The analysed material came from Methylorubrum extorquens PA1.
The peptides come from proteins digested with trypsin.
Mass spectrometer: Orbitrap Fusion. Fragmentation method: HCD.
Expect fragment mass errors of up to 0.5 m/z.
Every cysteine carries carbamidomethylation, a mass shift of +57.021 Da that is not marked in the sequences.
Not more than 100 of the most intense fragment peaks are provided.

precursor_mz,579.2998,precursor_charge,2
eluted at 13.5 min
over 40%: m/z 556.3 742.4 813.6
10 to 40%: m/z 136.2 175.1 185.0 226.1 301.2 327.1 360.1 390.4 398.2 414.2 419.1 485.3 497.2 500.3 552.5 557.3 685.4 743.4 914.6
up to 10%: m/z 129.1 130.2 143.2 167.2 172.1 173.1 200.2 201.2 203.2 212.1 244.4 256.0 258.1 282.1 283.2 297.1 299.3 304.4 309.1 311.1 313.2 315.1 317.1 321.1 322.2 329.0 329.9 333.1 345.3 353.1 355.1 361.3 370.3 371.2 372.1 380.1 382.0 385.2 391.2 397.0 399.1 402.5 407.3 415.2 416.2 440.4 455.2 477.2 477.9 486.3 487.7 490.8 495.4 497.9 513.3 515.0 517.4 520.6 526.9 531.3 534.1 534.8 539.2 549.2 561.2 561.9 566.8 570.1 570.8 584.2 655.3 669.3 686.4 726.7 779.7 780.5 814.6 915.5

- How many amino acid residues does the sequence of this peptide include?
  13 residues in total.

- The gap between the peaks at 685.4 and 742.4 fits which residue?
  Observed 57.0, residue mass 57.0, matched to glycine (G).

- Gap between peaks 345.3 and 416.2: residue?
  Here the gap is 70.9, a match for alanine (A) with its residue mass of 71.0.

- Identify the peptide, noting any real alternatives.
  AATTAGEAAPAAR
Match confidence: firm, 99%

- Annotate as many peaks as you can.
  143.2 b2 | 175.1 y1 | 226.1 b3-H2O | 299.3 y3-H2O | 327.1 b4-H2O | 345.3 b4 | 398.2 b5-H2O | 399.1 b5-H2O 13C | 414.2 y4 | 415.2 y4 13C | 416.2 b5 | 485.3 y5 | 486.3 y5 13C | 556.3 y6 | 557.3 y6 13C | 655.3 b8-H2O | 685.4 y7 | 686.4 y7 13C | 742.4 y8 | 743.4 y8 13C | 813.6 y9 | 814.6 y9 13C | 914.6 y10 | 915.5 y10 13C

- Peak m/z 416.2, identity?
  The peak at m/z 416.2 is assigned to b5, which represents the first 5 residues (AATTA), charge 1+.